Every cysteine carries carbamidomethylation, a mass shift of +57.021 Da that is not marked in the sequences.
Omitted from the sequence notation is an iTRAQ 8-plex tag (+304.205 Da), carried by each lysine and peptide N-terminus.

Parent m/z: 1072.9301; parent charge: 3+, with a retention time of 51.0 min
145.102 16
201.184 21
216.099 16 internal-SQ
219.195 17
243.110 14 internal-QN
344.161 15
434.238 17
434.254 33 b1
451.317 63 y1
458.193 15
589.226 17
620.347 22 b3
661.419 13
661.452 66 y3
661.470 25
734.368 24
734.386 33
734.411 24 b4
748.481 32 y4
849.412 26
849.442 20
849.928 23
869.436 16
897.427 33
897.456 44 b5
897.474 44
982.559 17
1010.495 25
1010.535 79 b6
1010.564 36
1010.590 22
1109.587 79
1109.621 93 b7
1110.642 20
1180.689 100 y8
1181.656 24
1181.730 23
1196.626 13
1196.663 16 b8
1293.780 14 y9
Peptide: ESVNYLVSQQNMLLLPTSFSPLK 0.99
Mods: only the fixed ones
Chemical formula: C132[13C]14H238N34[15N]2O42S
Bonds covered: 12 of 22
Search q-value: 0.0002
Organism: Felis catus
Observed mass: 3215.768 Da
Order not fixed by the main ion series: S2-V3, Q9-L14, P16-F19, P21-L22

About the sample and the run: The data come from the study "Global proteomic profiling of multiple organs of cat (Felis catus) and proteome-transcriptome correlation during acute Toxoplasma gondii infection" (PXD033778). Taxonomy: Felis catus. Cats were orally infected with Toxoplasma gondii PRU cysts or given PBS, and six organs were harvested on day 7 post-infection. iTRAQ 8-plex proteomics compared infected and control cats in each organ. Conditions of this sample: time: 7 days post-infection. Digest: trypsin. Instrument for these spectra: TripleTOF 5600.